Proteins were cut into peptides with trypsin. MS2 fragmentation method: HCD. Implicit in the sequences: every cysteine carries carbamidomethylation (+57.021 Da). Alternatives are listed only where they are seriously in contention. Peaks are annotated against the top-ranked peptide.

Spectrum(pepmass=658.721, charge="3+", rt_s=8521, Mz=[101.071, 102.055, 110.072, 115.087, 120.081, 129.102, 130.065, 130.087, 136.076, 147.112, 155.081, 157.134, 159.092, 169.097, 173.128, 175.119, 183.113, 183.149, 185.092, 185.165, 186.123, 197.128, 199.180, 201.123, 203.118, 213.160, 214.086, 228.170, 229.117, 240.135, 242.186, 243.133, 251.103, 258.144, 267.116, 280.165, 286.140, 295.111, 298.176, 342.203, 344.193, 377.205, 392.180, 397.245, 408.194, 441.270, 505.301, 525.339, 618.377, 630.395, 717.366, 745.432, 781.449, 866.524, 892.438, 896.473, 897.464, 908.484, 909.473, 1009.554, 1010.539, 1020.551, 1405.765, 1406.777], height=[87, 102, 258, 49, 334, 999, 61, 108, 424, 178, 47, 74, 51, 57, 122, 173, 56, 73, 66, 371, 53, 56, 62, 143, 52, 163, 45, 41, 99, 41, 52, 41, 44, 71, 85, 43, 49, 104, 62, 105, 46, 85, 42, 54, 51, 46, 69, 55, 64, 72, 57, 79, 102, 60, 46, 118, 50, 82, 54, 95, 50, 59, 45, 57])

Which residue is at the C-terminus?
K, that is, lysine.

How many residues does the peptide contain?
Peptide length = 17 residues.

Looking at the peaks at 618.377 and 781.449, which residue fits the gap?
Difference 163.072, in line with tyrosine (Y) (residue mass 163.063).

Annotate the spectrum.
| m/z | ion |
|---|---|
| 129.102 | y1-H2O |
| 136.076 | imm. Y |
| 185.165 | a2 |
| 147.112 | y1 |
| 213.160 | b2 |
| 896.473 | y7 |
| 130.087 | y1-NH3 |
| 342.203 | b3 |
| 781.449 | y6 |
| 102.055 | imm. E |
| 1009.554 | y8 |
| 377.205 | y3 |
| 258.144 | y2-H2O |
| 505.301 | y4 |
| 618.377 | y5 |
| 298.176 | internal PSL |
| 866.524 | b8 |
| 397.245 | internal PSLV |
| 441.270 | b4 |
| 280.165 | internal PSL-H2O |
| 392.180 | internal IDY |

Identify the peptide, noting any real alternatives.
1) LVEVKPSLVIDYLKTEK (confidence 0.99)

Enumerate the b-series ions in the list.
b2, b3, b4 and b8.